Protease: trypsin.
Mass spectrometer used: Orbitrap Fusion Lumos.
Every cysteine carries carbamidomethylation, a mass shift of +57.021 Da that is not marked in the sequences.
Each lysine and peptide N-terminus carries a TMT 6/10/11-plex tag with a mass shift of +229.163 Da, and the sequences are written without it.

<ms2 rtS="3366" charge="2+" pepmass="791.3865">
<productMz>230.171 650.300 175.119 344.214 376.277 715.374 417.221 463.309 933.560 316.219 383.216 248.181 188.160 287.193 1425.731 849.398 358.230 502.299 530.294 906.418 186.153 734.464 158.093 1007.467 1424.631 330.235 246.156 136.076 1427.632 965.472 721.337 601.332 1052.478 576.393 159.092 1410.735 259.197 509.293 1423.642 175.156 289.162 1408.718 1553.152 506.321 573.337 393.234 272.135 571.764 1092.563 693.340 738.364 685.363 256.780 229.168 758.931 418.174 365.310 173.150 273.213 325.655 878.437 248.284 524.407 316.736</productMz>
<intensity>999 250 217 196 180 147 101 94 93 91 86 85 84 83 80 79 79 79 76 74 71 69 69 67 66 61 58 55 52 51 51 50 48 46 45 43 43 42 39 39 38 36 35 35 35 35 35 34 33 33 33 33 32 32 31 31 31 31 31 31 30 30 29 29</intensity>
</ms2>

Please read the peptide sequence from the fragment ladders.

Precursor neutral mass is 1580.758 Da (m/z 791.3865, charge state 2+).

Beginning at water plus a proton (19.018), read the y ions from the C-terminus:
y1 175.119: +156.101 = R
y2 289.162: +114.043 = N
y3 417.221: +128.059 = Q
y 1052.478: +635.257 = an unread stretch
Final y -> MH+: 529.29 = maybe H + Y, or N + W, after taking off the terminal +229.16; order not shown

b ions read from the N-terminal end; the starting point is a proton (1.007):
b1 344.214: +343.207 = N with the terminal +229.16
b2 530.294: +186.080 = W
b3 601.332: +71.038 = A
b4 715.374: +114.042 = N
b5 878.437: +163.063 = Y
b6 965.472: +87.035 = S

Across the two ladders, b 965.472 to the complement of y 417.221: 200.08 = maybe A + E; order not shown

The steps fix NWANYS[200.08]QNR, where a mass stands for residues that they leave open.

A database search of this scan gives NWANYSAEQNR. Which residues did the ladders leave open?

200.08 Da is AE, whose residues add up to 200.080.
Its calculated mass is 1580.753 Da, and the precursor gives 1580.758.

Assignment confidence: very strong, 99%
Fragment ions:
* 136.076 = immonium Y
* 158.093 = y1-NH3
* 159.092 = immonium W
* 175.119 = y1
* 230.171 = intact tag
* 272.135 = y2-NH3
* 289.162 = y2
* 316.219 = a1
* 344.214 = b1
* 417.221 = y3
* 502.299 = a2
* 530.294 = b2
* 573.337 = a3
* 601.332 = b3
* 715.374 = b4
* 878.437 = b5
* 965.472 = b6
* 1052.478 = y9